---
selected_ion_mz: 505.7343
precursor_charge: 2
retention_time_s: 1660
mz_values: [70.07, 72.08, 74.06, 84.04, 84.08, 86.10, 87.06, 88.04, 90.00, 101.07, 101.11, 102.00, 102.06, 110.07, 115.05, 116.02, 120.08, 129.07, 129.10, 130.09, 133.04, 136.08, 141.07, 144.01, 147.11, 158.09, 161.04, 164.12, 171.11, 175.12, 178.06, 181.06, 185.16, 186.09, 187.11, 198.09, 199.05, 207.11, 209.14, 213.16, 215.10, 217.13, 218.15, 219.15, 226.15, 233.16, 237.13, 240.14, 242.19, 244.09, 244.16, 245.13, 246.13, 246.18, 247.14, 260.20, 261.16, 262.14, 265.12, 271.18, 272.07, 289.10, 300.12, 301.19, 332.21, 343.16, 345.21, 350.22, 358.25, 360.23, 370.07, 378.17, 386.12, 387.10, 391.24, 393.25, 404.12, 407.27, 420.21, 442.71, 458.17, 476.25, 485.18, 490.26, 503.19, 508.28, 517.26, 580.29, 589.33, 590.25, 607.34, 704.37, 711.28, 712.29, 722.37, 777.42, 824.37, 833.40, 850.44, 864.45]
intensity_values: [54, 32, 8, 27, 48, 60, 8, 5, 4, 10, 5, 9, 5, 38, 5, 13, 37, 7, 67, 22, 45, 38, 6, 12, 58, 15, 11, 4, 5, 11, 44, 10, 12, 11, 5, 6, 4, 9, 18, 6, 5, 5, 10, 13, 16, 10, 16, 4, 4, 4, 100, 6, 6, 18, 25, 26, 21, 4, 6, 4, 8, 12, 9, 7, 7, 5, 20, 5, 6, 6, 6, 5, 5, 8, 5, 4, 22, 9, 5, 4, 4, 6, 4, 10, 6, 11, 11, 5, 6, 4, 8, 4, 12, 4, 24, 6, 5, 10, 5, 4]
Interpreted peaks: y2 = 244.16; y1-H2O = 129.10; y1 = 147.11; imm P = 70.07; imm K-NH3 = 84.08; a1 = 133.04; imm Y = 136.08; imm V = 72.08; imm Q-NH3 = 84.04; y6 = 722.37; y1-NH3 = 130.09; b3 = 404.12; y3 = 345.21; y2-H2O = 226.15; b2 = 289.10; y4 = 508.28; y4-H2O = 490.26; y7-NH3 = 833.40; imm Q = 101.07; y5 = 607.34; b2-NH3 = 272.07; imm T = 74.06; b3-NH3 = 387.10; y5-H2O = 589.33; b4 = 503.19; internal DVY = 378.17; internal QDV = 343.16; imm K = 101.11; imm D = 88.04; b4-H2O = 485.18
Candidate: C(cam)QDVYTPK 99%
PTMs: carbamidomethylation on C1; Elemental formula: C43H67N11O15S; Calculated mass: 1009.4539 Da; Intensity explained: 50%; Bonds covered: 6 of 7; Neutral mass: 1009.454 Da; Residues whose order the peaks leave open: C1-Q2

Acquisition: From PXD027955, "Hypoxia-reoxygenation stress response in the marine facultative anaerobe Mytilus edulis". Organism(s): Mytilus edulis. Conditions of this sample: material: digestive gland mitochondria; extract: phosphoprotein enrichment; treatment: hypoxia-reoxygenation (10 min anoxia, 15 min reoxygenation). Digestion of the proteins employed trypsin. Recorded on Q Exactive.